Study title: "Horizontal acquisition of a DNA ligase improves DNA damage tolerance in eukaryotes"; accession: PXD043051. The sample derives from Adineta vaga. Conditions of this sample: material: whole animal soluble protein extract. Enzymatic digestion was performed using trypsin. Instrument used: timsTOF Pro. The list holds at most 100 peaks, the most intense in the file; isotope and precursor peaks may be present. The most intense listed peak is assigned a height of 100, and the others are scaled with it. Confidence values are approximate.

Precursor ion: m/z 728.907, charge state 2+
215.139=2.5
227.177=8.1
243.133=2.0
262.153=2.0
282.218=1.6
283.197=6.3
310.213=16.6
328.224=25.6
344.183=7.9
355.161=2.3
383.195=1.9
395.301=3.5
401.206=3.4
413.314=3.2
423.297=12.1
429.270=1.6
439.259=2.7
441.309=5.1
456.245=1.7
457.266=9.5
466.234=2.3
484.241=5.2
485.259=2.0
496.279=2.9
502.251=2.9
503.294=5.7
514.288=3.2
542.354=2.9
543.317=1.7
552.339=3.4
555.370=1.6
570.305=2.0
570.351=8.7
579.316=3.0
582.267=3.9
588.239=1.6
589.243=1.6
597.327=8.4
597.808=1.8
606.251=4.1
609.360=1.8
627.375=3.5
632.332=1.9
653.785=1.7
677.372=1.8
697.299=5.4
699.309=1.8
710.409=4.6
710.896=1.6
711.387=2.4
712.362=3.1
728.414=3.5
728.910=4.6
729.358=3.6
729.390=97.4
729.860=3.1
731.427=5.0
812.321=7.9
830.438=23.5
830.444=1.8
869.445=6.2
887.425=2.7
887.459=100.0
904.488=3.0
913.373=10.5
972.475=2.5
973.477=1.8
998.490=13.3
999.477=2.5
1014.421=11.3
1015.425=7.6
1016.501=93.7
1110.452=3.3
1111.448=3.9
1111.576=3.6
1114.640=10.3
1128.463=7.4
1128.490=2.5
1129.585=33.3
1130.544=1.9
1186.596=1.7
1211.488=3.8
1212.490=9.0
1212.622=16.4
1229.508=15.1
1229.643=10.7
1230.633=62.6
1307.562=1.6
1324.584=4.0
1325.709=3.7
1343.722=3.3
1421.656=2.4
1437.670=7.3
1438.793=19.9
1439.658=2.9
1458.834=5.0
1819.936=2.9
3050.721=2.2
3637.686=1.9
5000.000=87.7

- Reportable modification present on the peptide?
  No modifications to list.

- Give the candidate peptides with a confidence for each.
  IITIEGTPEQISR
Est. probability: 0.99

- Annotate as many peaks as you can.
  internal IT 215.14 | b2 227.18 | internal IE 243.13 | y2 262.15 | b3-18 310.21 | b3 328.22 | internal TIE 344.18 | internal PEQ 355.16 | internal TIEG 401.21 | a4 413.31 | b4-18 423.30 | b4 441.31 | internal ITIE 457.27 | y4 503.29 | a5 542.35 | b5-18 552.34 | b5 570.35 | b6-18 609.36 | b6 627.38 | y5 632.33 | b7-18 710.41 | y6-18 711.39 | y6-17 712.36 | prec(2+) 728.91 | y7 830.44 | y8-18 869.45 | y8 887.46 | y9-18 998.49 | y9-17 999.48 | y9 1016.50 | y10-18 1111.58 | y10 1129.59 | y11-18 1212.62 | y11 1230.63 | y12-18 1325.71 | y12 1343.72
Likely interfering peptide: LLTNTTDDFEMR, charge 2, m/z 728.35; its peaks: b5 543.32 | y5 697.30 | y6 812.32 | y7 913.37 | y8 1014.42 | y9 1128.46 | y10 1229.51